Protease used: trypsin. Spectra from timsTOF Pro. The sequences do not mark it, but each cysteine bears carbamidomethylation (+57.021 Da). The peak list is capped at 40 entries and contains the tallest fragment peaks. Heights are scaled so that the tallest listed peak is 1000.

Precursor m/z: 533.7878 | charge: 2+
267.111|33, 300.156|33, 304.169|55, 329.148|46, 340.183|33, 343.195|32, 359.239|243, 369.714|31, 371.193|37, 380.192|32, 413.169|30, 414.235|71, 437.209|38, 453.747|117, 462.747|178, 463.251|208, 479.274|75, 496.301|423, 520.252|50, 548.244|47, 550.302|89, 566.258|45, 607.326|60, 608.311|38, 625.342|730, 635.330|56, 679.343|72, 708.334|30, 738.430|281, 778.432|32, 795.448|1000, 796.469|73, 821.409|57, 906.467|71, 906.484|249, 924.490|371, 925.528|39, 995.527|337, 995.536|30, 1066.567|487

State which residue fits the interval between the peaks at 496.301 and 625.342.
The two peaks differ by 129.041; this matches glutamate (E), residue mass 129.043.

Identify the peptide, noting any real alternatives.
AAEGLEHLAR [very high, 99%]

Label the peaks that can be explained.
int. EH 267.11, int. EGL 300.16, y5-H2O++ 304.17, b4 329.15, y3 359.24, y6++ 369.71, int. AEGL 371.19, int. LEH 380.19, y8-H2O++ 453.75, y8++ 462.75, y8++ isotope 463.25, y4-NH3 479.27, y4 496.30, y5-H2O 607.33, y5-NH3 608.31, y5 625.34, b7 708.33, y6 738.43, y7-NH3 778.43, y7 795.45, b8 821.41, y8-H2O 906.48, y8 924.49, y9 995.53, precursor 1066.57

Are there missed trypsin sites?
There are none.

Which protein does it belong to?
Pilus assembly ATPase CpaE (cpaE, A0A0H3CAK9), residues 485 to 494.